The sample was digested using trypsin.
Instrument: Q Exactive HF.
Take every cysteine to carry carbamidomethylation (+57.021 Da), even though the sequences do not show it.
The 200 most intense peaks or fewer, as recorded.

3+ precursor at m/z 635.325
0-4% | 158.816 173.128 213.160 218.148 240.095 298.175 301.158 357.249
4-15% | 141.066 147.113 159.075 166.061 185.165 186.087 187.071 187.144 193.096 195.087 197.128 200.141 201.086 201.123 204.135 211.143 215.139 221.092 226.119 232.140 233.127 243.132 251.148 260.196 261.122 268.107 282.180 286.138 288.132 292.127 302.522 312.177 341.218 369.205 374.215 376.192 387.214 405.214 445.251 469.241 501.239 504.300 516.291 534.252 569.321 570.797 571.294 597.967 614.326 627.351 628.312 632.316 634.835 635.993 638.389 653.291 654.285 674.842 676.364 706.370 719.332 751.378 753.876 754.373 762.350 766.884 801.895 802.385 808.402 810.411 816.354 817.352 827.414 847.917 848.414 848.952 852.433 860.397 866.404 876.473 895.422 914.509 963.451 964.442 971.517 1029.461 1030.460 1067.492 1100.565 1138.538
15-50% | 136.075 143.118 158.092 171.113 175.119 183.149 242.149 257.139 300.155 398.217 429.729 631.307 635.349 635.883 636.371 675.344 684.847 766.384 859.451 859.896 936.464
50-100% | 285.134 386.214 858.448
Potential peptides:
1. FHLASPLAMGAGHIDPNR [0.99]
Calculated monoisotopic mass: 1902.9523 Da
Share of listed intensity explained: 26%
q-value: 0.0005
Observed mass: 1902.953 Da
Interpreted peaks:
175.12  y1
386.21  y3
501.24  y4
614.33  y5
751.38  y6
376.19  y6++
808.40  y7
936.46  y9
1067.49  y10
534.25  y10++
1138.54  y11
674.84  y13++
753.88  y15++
810.41  y16++
285.13  b2
398.22  b3
158.09  y1-NH3
801.90  y16-NH3++
257.14  a2
186.09  int(GAG)
282.18  int(PLA)
298.18  int(SPL)
286.14  b2 isotope
387.21  y3 isotope
675.34  y13++ isotope
754.37  y15++ isotope